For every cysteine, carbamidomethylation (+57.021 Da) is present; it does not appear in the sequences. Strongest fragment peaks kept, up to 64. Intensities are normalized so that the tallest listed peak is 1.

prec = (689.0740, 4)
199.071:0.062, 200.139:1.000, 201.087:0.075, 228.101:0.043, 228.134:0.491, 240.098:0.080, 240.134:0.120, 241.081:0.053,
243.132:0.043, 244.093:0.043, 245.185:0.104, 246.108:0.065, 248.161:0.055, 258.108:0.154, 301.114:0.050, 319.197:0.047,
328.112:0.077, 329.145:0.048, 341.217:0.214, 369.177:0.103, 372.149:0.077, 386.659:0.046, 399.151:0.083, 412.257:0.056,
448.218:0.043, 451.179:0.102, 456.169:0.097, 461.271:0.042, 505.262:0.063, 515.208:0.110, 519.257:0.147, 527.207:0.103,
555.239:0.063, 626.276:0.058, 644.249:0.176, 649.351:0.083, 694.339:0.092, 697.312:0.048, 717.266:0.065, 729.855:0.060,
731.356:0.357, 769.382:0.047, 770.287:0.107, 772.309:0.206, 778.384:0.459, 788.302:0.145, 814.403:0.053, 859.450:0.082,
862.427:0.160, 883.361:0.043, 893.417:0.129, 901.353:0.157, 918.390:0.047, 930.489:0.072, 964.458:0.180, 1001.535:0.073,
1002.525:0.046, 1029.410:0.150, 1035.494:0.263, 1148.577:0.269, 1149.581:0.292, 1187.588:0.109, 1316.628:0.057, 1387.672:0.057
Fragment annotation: 248.161 [y2 +TK]; 319.197 [y3 +A]; 505.262 [y5 +GE]; 731.356 [y7 +PE]; 859.450 [y8 +K]; 930.489 [y9 +A]; 1187.588 [y12 +GEA]; 1316.628 [y13 +E]; 1387.672 [y14 +A]; 694.339 [y14^2]; 729.855 [y15^2 +A]; 778.384 [y16^2 +P]; 519.257 [y16^3]; 862.427 [y18^2 +PA]; 717.266 [b8]; 788.302 [b9 +A]; 769.382 [y16-H2O^2]; 199.071 [b2-H2O]; 328.112 [b3-H2O]; 399.151 [b4-H2O]; 456.169 [b5-H2O]; 527.207 [b6-H2O]; 770.287 [b9-H2O]; 240.098 [int(EAG-H2O)]; 240.134 [int(APA)]; 244.093 [int(AGD)]; 258.108 [int(EAG)]; 301.114 [int(GAGD)]; 329.145 [int(EAGA)]; 369.177 [int(PAAE)]; 555.239 [int(PAAEGE)]
Call: ESEAGAGDAIEPAPAAEGEAAKPEGEATK (firm, 99%)
Modified residues: none
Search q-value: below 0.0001
Protein: MARCKS-related protein 1-B (marcksl1b, Q6NWH2)
Species: Danio rerio
Residues whose order the peaks leave open: E1-D8, I10-E11, P12-A13, G18-A20, P23-E24, G25-E26, T28-K29

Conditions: The sample under study is from Danio rerio. Experimental condition: material: whole larvae; time: 6 days post fertilization. Digestion enzyme: trypsin. Measured on Q Exactive.